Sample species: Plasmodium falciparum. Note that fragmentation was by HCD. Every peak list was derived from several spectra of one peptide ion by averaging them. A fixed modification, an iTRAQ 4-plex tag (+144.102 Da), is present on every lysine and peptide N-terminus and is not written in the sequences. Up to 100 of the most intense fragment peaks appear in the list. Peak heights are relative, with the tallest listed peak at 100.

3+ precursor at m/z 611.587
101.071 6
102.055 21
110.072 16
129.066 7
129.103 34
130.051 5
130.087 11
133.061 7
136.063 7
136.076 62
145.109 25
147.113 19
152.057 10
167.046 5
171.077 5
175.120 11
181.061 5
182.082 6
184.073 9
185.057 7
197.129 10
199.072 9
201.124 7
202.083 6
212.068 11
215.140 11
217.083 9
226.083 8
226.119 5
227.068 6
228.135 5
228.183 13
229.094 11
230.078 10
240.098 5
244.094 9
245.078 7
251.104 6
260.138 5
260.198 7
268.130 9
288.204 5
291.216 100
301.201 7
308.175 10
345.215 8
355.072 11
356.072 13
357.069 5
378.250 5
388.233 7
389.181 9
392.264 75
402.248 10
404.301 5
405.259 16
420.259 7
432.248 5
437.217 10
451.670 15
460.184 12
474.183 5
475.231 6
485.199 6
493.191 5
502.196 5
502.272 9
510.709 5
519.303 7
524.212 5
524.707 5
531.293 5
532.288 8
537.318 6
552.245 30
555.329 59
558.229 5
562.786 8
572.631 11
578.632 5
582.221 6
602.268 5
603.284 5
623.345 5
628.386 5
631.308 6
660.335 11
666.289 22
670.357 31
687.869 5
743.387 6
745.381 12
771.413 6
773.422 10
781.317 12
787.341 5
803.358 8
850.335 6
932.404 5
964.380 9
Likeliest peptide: YEDNDS[+79.9663]NTDYTK (prob. 0.95)
Modifications: phosphorylation on S6
Chemical formula: C68[13C]6H110N17[15N]2O33P
Theoretical neutral mass: 1831.7393 Da
Share of listed intensity explained: 41%
Backbone bonds with an ion: 9 of 11
Residues the ladder does not order: S6-T8
Ion assignments:
102.055 → imm(E)
136.076 → imm(Y)
145.109 → tag ion
291.216 → y1
308.175 → b1
392.264 → y2
437.217 → b2
537.318 → y3-H2O
552.245 → b3
555.329 → y3
666.289 → b4
670.357 → y4
781.317 → b5
850.335 → b6-H3PO4
964.380 → b7-H3PO4